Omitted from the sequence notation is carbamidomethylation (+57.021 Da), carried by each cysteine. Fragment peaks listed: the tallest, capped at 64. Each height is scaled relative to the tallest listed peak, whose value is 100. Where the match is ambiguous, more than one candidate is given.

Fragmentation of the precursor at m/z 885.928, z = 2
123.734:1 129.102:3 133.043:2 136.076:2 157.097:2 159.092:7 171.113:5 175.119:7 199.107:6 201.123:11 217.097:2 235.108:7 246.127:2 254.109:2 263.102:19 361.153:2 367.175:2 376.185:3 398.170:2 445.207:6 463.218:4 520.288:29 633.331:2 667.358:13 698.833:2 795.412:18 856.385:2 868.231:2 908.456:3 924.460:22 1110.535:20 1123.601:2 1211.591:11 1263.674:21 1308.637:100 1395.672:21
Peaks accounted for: 1308.637 [y10], 520.288 [y4], 924.460 [y7], 1395.672 [y11], 1110.535 [y8], 263.102 [b2], 795.412 [y6], 667.358 [y5], 201.123 [internal IS], 1211.591 [y9], 175.119 [y1], 235.108 [a2], 159.092 [imm(W)], 445.207 [b4-H2O], 199.107 [internal PT], 171.113 [internal PT-CO], 463.218 [b4], 376.185 [b3]
Shortlist:
  FDISPTWEQFPTFR	almost certain
Modified residues: none
Chemical formula: C85H115N19O23
Theoretical neutral mass: 1769.8413 Da
Bond coverage: 10 of 13
Observed mass: 1769.841 Da

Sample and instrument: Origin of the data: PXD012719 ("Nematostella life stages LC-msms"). The sample was prepared from Nematostella vectensis. Proteins were proteolysed with trypsin. MS instrument: Q Exactive. Fragment m/z values are singly charged equivalents where a charge could be assigned, and as recorded otherwise.